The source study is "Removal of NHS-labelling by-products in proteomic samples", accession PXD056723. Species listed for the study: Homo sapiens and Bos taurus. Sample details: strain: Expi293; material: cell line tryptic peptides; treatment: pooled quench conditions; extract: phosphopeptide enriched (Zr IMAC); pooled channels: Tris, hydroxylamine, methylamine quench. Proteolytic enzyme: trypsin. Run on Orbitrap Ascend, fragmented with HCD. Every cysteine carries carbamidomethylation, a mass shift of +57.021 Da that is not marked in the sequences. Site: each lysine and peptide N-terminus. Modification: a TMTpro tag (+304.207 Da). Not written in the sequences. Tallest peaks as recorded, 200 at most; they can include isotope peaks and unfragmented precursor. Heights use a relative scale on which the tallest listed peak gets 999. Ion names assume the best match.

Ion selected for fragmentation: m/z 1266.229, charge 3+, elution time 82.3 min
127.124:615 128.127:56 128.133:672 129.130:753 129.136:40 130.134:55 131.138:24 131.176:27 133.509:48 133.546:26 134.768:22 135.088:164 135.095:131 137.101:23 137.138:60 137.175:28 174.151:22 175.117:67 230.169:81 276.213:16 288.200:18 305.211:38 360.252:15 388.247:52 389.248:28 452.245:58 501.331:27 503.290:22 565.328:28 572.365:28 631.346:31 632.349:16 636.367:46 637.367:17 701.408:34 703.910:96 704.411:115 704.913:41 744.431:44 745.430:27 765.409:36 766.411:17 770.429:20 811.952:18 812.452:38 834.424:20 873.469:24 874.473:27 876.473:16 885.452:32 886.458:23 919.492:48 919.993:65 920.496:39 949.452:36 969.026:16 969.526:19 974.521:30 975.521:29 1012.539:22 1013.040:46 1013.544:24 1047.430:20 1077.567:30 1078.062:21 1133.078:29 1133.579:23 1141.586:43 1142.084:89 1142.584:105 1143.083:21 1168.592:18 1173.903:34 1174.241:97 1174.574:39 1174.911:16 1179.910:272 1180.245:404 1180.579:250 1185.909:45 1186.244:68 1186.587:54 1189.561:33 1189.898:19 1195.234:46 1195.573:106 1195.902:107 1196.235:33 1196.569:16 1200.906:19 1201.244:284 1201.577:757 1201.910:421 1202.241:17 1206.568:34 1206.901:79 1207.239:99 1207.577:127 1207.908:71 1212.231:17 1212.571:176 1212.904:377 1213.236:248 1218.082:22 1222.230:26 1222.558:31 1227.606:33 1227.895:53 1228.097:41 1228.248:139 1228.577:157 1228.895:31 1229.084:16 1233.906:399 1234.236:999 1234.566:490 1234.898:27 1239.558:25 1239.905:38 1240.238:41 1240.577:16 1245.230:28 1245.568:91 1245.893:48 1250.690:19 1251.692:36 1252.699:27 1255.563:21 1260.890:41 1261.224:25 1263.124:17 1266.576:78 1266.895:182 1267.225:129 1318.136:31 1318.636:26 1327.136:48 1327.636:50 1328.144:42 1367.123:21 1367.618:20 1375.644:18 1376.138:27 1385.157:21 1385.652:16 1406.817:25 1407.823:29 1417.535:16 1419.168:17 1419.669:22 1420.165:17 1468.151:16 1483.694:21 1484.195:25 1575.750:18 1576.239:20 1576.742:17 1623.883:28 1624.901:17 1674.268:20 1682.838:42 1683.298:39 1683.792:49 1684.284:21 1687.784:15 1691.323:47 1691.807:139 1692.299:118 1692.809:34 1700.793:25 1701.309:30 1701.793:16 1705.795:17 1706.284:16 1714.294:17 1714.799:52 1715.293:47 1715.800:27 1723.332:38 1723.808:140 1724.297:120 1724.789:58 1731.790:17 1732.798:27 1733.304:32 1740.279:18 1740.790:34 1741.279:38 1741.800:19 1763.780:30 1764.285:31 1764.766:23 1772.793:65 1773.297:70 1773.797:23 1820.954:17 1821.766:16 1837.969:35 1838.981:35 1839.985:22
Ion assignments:
175.117 y1
288.200 y2
503.290 y4
631.346 y5
744.431 y6
873.469 y7
974.521 y8
1406.817 y9
703.910 y9++
811.952 y11++
1837.969 y13
919.492 y13++
969.026 y14++
1012.539 y15++
1141.586 y17++
1227.606 y19++
452.245 b1
565.328 b2
636.367 b3
765.409 b4
1047.430 b6
1820.954 y13-NH3
1133.078 y17-NH3++
1367.123 y21-NH3++
501.331 b2-CH4SO
572.365 b3-CH4SO
701.408 b4-CH4SO
834.424 b5-H3PO4
949.452 b6-H3PO4
1417.535 b10-H3PO4
305.211 whole tag
127.124 reporter ion
128.127 reporter ion
128.133 reporter ion
129.130 reporter ion
129.136 reporter ion
130.134 reporter ion
131.138 reporter ion
632.349 y5 iso1
637.367 b3 iso1
704.411 y9++ iso1
704.913 y9++ iso2
745.430 y6 iso1
766.411 b4 iso1
919.993 y13++ iso1
920.496 y13++ iso2
969.526 y14++ iso1
975.521 y8 iso1
1013.040 y15++ iso1
1013.544 y15++ iso2
1133.579 y17-NH3++ iso1
1142.084 y17++ iso1
1142.584 y17++ iso2
1143.083 y17++ iso3
1228.097 y19++ iso1
1367.618 y21-NH3++ iso1
1407.823 y9 iso1
1838.981 y13 iso1
1839.985 y13 iso2
Proposed peptide: M[Oxidation]LAES[Phospho]DES[Phospho]GDEESVSQTDKTELQNTLR - 0.90
Modified residues: oxidation on M1, phosphorylation on S5 and phosphorylation on S8; Explained intensity: 28%; Bonds covered: 19 of 26; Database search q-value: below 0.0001